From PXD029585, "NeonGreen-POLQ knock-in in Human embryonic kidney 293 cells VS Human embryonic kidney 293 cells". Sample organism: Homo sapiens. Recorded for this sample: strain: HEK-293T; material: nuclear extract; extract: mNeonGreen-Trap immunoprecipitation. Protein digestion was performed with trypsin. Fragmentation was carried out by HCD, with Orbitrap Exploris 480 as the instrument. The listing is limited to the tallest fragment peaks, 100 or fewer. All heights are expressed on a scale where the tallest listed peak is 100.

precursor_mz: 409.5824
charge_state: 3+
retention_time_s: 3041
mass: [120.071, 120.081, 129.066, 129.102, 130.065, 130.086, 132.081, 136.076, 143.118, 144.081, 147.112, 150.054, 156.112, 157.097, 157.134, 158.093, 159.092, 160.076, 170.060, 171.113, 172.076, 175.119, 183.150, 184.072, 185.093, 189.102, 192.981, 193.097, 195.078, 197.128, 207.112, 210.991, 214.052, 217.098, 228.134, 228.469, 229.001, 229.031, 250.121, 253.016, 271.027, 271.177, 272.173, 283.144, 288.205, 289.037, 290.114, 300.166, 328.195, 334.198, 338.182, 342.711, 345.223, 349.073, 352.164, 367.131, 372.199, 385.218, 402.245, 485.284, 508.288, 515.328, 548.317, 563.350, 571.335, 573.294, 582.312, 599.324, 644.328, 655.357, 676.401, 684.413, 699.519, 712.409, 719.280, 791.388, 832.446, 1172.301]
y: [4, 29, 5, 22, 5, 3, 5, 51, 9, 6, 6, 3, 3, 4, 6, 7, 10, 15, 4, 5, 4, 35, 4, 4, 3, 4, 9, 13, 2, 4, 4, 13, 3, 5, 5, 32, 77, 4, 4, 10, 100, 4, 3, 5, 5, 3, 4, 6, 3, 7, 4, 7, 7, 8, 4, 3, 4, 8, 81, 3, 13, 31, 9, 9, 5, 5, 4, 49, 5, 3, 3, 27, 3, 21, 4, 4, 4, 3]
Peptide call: TNRLNILGGLR
Confidence in the match: 0.99
Modifications: none; Elemental formula: C52H95N19O15; Calculated monoisotopic mass: 1225.7255 Da; Mass error: -0.1 ppm; Intensity explained: 33%; Bond coverage: 9 of 10; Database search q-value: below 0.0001; From protein: Mitochondrial adenyl nucleotide antiporter SLC25A23 (SLC25A23, Q9BV35); Taxon: Homo sapiens; Precursor neutral mass: 1225.725 Da
Ions assigned: 158.093 y1-NH3, 175.119 y1, 228.134 internal-LGG, 271.177 y2-NH3, 288.205 y2, 300.166 b5 2+, 328.195 y3-NH3, 345.223 y3, 372.199 b3, 385.218 y4-NH3, 402.245 y4, 485.284 b4, 515.328 y5, 563.350 y10 2+, 599.324 b5, 684.413 a6, 712.409 b6